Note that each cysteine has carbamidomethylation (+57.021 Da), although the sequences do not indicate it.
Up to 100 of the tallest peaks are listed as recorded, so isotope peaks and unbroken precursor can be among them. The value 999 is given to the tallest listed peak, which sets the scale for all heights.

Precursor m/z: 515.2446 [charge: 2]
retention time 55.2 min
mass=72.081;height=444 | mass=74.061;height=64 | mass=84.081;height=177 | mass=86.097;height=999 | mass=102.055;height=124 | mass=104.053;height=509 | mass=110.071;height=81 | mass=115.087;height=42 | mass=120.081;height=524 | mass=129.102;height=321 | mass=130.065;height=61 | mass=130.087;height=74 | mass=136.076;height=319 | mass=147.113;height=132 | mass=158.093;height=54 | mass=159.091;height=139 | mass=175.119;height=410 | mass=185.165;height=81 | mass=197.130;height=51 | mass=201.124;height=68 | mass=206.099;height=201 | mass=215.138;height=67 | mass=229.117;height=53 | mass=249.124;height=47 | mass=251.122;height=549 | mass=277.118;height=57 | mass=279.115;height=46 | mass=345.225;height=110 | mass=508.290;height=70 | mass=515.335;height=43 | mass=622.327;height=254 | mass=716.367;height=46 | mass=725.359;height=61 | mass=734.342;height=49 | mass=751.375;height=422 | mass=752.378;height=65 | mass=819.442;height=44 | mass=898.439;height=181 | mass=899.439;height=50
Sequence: MFENYGLR, 99%
Mods: none
Formula: C46H68N12O13S
Calculated monoisotopic mass: 1028.4750 Da
Explained intensity: 68%
Bonds covered: 6 of 7
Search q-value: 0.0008
Protein match: Uncharacterized protein (DPMN_120487, A0A9D4GJW0)
Protein positions: 582-589
Species: Dreissena polymorpha
Measured neutral mass: 1028.475 Da
Residues the ladder does not order: G6-L7
Annotation:
y(1)	175.119
y(3)	345.225
y(4)	508.290
y(5)	622.327
y(6)	751.375
y(7)	898.439
b(2)	279.115
y(1)-NH3	158.093
y(6)-NH3	734.342
a(2)	251.122
internal-FE-CO	249.124
internal-FE	277.118
immonium L/I	86.097
immonium E	102.055
immonium M	104.053
immonium F	120.081
immonium Y	136.076
y(6) iso1	752.378
y(7) iso1	899.439

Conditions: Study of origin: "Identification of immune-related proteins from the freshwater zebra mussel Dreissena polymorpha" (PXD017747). Organism: Dreissena polymorpha. Enzyme used for proteolysis: trypsin. The experiment used Q Exactive HF as its mass spectrometer.